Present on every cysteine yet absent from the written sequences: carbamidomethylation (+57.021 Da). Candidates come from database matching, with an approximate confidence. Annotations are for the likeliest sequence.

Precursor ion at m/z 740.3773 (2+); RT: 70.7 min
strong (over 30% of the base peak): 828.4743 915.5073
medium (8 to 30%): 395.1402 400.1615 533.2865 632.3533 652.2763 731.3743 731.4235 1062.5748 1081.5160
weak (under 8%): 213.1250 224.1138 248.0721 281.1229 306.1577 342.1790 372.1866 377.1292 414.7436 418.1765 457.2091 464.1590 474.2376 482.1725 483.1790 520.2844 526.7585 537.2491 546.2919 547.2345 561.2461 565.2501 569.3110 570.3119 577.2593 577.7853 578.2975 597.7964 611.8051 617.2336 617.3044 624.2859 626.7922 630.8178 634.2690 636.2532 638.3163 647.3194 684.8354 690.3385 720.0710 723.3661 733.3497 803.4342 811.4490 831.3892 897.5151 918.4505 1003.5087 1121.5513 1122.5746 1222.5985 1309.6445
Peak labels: 248.0721 internal-SC, 306.1577 y2, 377.1292 internal-SCF-H2O, 395.1402 internal-SCF, 400.1615 b4-H2O, 414.7436 y7^2, 418.1765 b4, 482.1725 internal-SCFS, 533.2865 y4, 537.2491 a5, 547.2345 b5-H2O, 565.2501 b5, 611.8051 y10^2, 632.3533 y5, 634.2690 b6-H2O, 652.2763 b6, 731.3743 precursor-H2O^2, 731.4235 y6, 811.4490 y7-NH3, 828.4743 y7, 915.5073 y8, 1062.5748 y9, 1222.5985 y10, 1309.6445 y11
Proposed peptide: GLSCFSPVVNIMR (0.99)
Formula: C64H106N18O18S2
Calculated mass: 1478.7374 Da
Error: +1.8 ppm
Backbone bonds with an ion: 9 of 12
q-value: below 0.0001
Precursor neutral mass: 1478.740 Da
Order not shown by the fragments: G1-L2, N10-I11, M12-R13

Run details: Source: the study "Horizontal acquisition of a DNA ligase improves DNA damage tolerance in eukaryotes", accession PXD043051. The sample under study is from Adineta vaga. The sample was digested using trypsin. Spectra from timsTOF Pro.